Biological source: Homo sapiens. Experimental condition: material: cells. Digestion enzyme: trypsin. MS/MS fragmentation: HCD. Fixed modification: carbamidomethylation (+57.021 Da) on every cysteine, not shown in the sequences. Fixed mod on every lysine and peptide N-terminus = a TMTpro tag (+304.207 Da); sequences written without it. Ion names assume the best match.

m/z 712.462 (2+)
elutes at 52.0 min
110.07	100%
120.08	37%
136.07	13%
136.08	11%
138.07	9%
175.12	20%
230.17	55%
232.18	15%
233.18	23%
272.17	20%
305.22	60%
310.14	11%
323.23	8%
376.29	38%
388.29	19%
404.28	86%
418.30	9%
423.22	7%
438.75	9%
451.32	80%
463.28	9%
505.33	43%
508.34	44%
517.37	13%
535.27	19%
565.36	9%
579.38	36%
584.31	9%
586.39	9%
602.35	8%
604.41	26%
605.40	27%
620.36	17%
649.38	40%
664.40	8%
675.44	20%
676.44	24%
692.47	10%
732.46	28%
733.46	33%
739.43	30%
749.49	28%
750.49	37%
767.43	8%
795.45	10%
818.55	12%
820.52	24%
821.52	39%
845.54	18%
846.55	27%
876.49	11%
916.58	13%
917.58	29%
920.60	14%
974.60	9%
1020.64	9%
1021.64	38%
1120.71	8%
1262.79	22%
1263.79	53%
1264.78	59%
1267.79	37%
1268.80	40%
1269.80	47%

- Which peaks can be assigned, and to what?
  m/z 404.28: b1
m/z 451.32: y1
m/z 305.22: intact tag
m/z 508.34: y2
m/z 505.33: b2
m/z 376.29: a1
m/z 579.38: y3
m/z 749.49: y5
m/z 732.46: b5
m/z 604.41: b3
m/z 820.52: y6
m/z 675.44: b4
m/z 845.54: b6
m/z 916.58: b7
m/z 692.47: y4
m/z 586.39: b3-H2O
m/z 1020.64: y8

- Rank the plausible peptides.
  * VTVAGLAGK, 99%

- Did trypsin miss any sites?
  Missed sites: 0.